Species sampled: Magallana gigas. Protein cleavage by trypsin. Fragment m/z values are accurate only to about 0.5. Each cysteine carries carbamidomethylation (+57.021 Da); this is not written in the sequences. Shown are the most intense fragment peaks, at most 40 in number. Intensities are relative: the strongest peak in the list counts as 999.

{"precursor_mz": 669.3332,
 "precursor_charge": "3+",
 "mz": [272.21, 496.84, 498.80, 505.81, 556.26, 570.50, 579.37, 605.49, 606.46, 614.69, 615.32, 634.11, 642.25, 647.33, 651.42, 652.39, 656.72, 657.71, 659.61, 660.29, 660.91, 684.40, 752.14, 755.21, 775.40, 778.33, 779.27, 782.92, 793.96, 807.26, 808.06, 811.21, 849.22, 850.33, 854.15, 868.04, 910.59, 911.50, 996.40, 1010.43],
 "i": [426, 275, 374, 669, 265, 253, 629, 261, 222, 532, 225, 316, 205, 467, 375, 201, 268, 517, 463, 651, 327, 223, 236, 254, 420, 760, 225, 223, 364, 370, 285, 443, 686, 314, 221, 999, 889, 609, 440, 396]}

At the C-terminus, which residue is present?
The residue is arginine (R).

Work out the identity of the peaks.
272.21,y2 +PR
647.33,y5 +DM(+15.99)I
778.33,y6 +M
849.22,y7 +A
996.40,y8 +F
498.80,y8(2+)
605.49,y10(2+) +NV
782.92,y13(2+) +QNL
684.40,b6
1010.43,b9 +LNV
505.81,b9(2+)
579.37,b10(2+) +F
614.69,b11(2+) +A
811.21,b14(2+) +MDM(+15.99)
868.04,b15(2+) +I
496.84,b9-H2O(2+)
570.50,b10-H2O(2+) or b5
779.27,y6+i
850.33,y7+i

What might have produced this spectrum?
1. QLAEQNLNVFAMDM(+15.99)IPR | 0.95